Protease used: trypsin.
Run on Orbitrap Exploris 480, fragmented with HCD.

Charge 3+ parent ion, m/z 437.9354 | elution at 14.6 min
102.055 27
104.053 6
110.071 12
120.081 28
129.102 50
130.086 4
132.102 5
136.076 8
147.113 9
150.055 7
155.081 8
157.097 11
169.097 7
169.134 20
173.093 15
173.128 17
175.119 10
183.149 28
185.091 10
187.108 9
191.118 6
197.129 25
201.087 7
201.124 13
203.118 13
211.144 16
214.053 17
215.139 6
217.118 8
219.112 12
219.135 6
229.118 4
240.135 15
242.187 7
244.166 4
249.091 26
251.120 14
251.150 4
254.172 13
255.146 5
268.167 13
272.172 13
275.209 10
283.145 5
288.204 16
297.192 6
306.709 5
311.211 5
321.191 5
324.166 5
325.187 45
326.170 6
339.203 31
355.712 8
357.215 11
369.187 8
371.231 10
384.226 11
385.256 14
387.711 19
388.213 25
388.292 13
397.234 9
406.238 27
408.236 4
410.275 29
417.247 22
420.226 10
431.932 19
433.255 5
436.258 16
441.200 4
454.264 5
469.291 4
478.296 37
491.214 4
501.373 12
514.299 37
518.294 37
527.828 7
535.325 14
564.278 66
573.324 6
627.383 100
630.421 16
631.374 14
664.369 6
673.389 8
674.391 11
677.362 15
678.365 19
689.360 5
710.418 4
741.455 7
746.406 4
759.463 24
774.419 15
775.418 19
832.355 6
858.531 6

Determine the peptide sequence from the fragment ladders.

Precursor: m/z 437.9354; charge: 3+; neutral mass: 1310.784 Da.

The y ions, taken from the C-terminus, build up from water plus a proton (19.018):
y1 147.113: +128.095 = K
y2 275.209: +128.096 = K
y3 388.292: +113.083 = L/I
y4 501.373: +113.081 = L/I
y5 630.421: +129.048 = E
y6 759.463: +129.042 = E
y7 858.531: +99.068 = V
MH+ - last y ion: 453.26 = residues left unassigned

Start at 1.007 (a proton) and follow the b series from the N-terminus:
b(n) 357.215: +356.208 = residues left unassigned
b(n) 454.264: +97.049 = P

From these steps alone: [gap 356.208]PVEELLKK. Read L as L or I.

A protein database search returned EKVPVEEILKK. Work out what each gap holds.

EKV weighs 356.206, for the gap of 356.208.
The peptide's calculated mass is 1310.781 Da.

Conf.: confident
Assigned peaks: {"102.055": "a1", "129.102": "y1-H2O", "130.086": "y1-NH3", "147.113": "y1", "240.135": "b2-H2O", "268.167": "b5-H2O++", "275.209": "y2", "306.709": "y5-H2O++", "326.170": "internal PVE", "339.203": "b3-H2O", "357.215": "b3", "371.231": "y6-H2O++", "388.292": "y3", "431.932": "prec-H2O+++", "436.258": "b4-H2O", "454.264": "b4", "469.291": "y8-H2O++", "478.296": "y8++", "501.373": "y4", "527.828": "y9++", "535.325": "b5-H2O", "630.421": "y5", "664.369": "b6-H2O", "741.455": "y6-H2O", "759.463": "y6", "858.531": "y7"}